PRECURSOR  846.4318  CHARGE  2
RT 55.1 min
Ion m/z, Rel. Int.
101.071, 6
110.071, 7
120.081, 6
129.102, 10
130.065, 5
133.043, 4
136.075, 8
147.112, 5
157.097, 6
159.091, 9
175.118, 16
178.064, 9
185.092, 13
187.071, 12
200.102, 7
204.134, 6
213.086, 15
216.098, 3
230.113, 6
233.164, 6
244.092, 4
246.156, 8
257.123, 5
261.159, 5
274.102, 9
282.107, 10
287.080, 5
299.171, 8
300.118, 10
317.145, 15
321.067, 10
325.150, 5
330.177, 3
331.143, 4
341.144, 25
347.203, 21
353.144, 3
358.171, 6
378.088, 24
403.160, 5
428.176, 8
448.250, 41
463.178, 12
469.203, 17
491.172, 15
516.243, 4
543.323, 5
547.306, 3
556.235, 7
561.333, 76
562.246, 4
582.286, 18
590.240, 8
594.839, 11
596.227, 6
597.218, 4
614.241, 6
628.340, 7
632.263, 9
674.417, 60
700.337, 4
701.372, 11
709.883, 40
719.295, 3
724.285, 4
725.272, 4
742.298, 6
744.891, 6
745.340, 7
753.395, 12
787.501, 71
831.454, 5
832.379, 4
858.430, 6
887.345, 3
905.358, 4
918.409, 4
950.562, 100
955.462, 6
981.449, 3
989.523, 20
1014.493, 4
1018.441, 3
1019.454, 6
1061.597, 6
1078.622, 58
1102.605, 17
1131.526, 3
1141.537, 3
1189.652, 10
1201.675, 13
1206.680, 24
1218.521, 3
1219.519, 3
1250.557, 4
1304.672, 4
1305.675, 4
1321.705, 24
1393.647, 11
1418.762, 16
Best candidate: C(cam)C(cam)GIVIGTGLNTEIGK - 0.90
Modified residues: carbamidomethylation on C1 and carbamidomethylation on C2; Formula: C70H122N20O24S2; Precursor mass error: +6.4 ppm; Explained intensity: 13%; Bonds covered: 10 of 15; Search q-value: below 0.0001; Protein match: Calcium-transporting ATPase (LOC116307218, A0A6P8J171); Residues whose order the peaks leave open: G7-T8, L10-N11, T12-I14
Ion assignments: 129.10: y1-H2O+ | 133.04: a1+ | 147.11: y1+ | 204.13: y2+ | 321.07: b2+ | 378.09: b3+ | 463.18: a4+ | 491.17: b4+ | 547.31: y5+ | 562.25: a5+ | 590.24: b5+ | 831.45: y8+ | 918.41: b9+ | 989.52: y10+ | 1102.61: y11+ | 1201.68: y12+

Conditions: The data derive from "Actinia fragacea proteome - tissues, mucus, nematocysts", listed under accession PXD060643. The sample was obtained from Actinia fragacea. Sample conditions: material: nematocysts; extract: SDT buffer protein extract, trypsin digest. The proteins had been digested by trypsin. Data acquired on Q Exactive HF.